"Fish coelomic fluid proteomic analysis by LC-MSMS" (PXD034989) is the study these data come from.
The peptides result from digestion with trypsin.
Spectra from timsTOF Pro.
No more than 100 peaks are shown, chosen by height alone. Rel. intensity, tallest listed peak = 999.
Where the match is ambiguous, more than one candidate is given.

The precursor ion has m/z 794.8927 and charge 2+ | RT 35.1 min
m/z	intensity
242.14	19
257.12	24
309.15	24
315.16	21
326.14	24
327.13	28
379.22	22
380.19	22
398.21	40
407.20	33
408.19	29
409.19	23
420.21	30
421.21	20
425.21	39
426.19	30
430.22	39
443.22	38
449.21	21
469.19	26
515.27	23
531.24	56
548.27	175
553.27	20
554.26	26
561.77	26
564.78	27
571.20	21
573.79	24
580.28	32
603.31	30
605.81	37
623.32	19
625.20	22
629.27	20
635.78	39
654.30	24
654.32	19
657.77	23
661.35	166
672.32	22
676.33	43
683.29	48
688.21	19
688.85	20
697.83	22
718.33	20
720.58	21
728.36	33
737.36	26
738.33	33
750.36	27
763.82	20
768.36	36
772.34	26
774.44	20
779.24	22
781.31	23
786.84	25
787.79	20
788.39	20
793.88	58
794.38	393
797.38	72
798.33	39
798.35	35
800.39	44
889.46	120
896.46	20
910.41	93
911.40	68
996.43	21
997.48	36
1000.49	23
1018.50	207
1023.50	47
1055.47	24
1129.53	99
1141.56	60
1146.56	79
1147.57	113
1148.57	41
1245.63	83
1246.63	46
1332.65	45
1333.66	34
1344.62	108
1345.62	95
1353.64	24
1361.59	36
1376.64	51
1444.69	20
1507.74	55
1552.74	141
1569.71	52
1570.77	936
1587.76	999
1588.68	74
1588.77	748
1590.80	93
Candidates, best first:
- QQSVQEDLIQSDAK 99%
PTMs: none
Chemical formula: C65H109N19O27
Monoisotopic mass: 1587.7740 Da
Mass error: -2.0 ppm
Intensity explained: 35%
Cleavages seen: 9 of 13
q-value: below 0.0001
Source protein: Annexin (LOC113107501, A0A6P6PXN1)
Labelled peaks: 420.21 y4 | 548.27 y5 | 661.35 y6 | 774.44 y7 | 889.46 y8 | 1018.50 y9 | 1146.56 y10 | 573.79 y10++ | 1245.63 y11 | 623.32 y11++ | 1332.65 y12 | 257.12 b2 | 443.22 b4 | 315.16 y3-H2O | 531.24 y5-NH3 | 1000.49 y9-H2O | 1129.53 y10-NH3 | 564.78 y10-H2O++ | 326.14 b3-H2O | 327.13 b3-NH3 | 425.21 b4-H2O | 426.19 b4-NH3 | 553.27 b5-H2O | 554.26 b5-NH3 | 683.29 b6-NH3 | 798.33 b7-NH3 | 910.41 b8-H2O | 1023.50 b9-H2O | 1353.64 b12-H2O | 1588.77 precursor | 911.40 b8-H2O 13C | 1246.63 y11 13C | 1333.66 y12 13C